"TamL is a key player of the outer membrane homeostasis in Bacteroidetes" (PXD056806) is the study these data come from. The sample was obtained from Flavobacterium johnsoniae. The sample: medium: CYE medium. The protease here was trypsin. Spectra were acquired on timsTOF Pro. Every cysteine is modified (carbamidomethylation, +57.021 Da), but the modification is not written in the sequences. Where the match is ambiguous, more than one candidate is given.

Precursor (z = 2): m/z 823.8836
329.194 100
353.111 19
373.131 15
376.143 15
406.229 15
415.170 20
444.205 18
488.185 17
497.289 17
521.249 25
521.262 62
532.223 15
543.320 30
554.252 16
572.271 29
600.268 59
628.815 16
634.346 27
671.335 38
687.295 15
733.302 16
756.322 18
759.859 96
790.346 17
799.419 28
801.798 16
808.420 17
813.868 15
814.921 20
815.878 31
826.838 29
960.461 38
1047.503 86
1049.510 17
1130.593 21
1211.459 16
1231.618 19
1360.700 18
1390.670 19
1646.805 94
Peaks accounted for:
406.229 → y4
521.262 → y5
634.346 → y6
960.461 → y8
1047.503 → y9
759.859 → y14²⁺
373.131 → b4
600.268 → b7
687.295 → b8
572.271 → y10-NH3²⁺
628.815 → y12-H2O²⁺
Sequences that fit:
* GAEN(+0.98)GGLSYYLDGTTK	90%
PTMs: deamidation on N4
Calculated mass: 1645.7471 Da
Mass error: +3.3 ppm
Matched intensity: 38%
Backbone bonds with an ion: 7 of 15
From protein: SusC/RagA family TonB-linked outer membrane protein (BKM63_19120, A0A1J7BN29)
Position in protein: 910-925